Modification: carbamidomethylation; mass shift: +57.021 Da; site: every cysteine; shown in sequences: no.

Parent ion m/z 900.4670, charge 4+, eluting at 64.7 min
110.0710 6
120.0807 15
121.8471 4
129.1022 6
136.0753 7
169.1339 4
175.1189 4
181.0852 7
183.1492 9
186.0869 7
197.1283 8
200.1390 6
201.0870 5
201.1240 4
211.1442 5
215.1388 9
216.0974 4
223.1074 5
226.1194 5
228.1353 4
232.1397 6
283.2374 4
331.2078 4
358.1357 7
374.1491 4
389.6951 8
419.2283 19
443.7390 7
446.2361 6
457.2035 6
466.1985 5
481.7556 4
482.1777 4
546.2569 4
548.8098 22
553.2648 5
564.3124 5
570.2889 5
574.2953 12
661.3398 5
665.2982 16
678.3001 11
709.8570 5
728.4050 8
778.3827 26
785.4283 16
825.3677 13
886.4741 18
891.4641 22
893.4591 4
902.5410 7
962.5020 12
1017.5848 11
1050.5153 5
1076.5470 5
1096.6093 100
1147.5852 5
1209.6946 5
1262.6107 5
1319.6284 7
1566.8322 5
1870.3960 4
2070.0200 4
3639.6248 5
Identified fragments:
m/z 175.1189: y1
m/z 232.1397: y2
m/z 331.2078: y3
m/z 728.4050: y7
m/z 785.4283: y8
m/z 886.4741: y9
m/z 443.7390: y9(2+)
m/z 1096.6093: y11
m/z 548.8098: y11(2+)
m/z 1209.6946: y12
m/z 1566.8322: y15
m/z 665.2982: b7
m/z 778.3827: b8
m/z 389.6951: b8(2+)
m/z 891.4641: b9
m/z 446.2361: b9(2+)
m/z 962.5020: b10
m/z 481.7556: b10(2+)
m/z 1076.5470: b11
m/z 1147.5852: b12
m/z 574.2953: b12(2+)
m/z 1262.6107: b13
m/z 1319.6284: b14
m/z 709.8570: b15(2+)
m/z 183.1492: internal IP-CO
m/z 186.0869: internal AN
m/z 197.1283: internal TL-H2O
m/z 200.1390: internal NI-CO
m/z 201.0870: internal AE
m/z 211.1442: internal IP
m/z 215.1388: internal TL
m/z 228.1353: internal NI
m/z 358.1357: internal DNQ
m/z 457.2035: internal VDNQ
m/z 110.0710: immonium H
ID: HAGDLGNIIANADGVAETTLVDNQIPLTGPNSVVGR [99%]
Modified residues: none
Theoretical neutral mass: 3597.8387 Da
Error: +0.1 ppm
Bonds covered: 18 of 35
Residues the ladder does not order: H1-N7, A16-V21, D22-Q24, P26-L27, P30-V33

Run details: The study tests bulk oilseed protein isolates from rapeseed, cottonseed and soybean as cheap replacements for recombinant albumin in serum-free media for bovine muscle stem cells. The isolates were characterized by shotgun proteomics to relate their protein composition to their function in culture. The sample: organism: Brassica napus; material: rapeseed protein isolate; extract: alkaline extraction, acid precipitation, soluble at pH 7.2, ultrafiltration 3 kDa. Proteins were cut into peptides with trypsin. Instrument and fragmentation method: Orbitrap Exploris 480, HCD.